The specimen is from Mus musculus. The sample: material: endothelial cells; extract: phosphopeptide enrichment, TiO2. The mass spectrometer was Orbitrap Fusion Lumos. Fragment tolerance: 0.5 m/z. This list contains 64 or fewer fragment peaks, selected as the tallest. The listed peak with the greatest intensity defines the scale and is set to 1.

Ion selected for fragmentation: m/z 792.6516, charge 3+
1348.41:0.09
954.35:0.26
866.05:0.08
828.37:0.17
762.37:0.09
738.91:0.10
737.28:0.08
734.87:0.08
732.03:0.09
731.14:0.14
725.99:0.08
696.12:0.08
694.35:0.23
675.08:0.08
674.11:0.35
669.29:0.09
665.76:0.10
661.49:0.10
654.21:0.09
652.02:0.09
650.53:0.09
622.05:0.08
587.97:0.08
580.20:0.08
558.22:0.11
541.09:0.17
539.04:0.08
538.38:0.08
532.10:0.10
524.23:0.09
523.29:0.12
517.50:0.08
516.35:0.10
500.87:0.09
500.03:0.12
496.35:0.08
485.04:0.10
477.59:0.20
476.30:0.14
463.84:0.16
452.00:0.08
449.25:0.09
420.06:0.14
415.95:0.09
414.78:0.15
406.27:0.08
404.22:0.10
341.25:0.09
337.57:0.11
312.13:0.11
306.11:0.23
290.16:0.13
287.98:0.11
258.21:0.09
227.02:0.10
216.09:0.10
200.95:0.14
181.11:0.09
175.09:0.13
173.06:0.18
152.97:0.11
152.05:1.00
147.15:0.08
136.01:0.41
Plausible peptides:
1) AEENNSGVESSGYGS(+79.97)PGPTWDR (98%)
Modifications: phosphorylation on S15 | Calculated mass: 2374.9339 Da | Bond coverage: 8 of 21
Fragment assignments:
- y1, 175.09
- y2, 290.16
- y3, 476.30
- y5, 674.11
- y6, 731.14
- y7, 828.37
- y7²⁺, 414.78
- b2, 200.95
- b5, 558.22
- y8-H3PO4²⁺, 449.25
- y9-H3PO4, 954.35
- y11-H3PO4²⁺, 587.97
- b3-H2O, 312.13
- b5-NH3, 541.09
- b15-H3PO4²⁺, 725.99
- a2, 173.06
- immonium Y, 136.01
- y5 13C, 675.08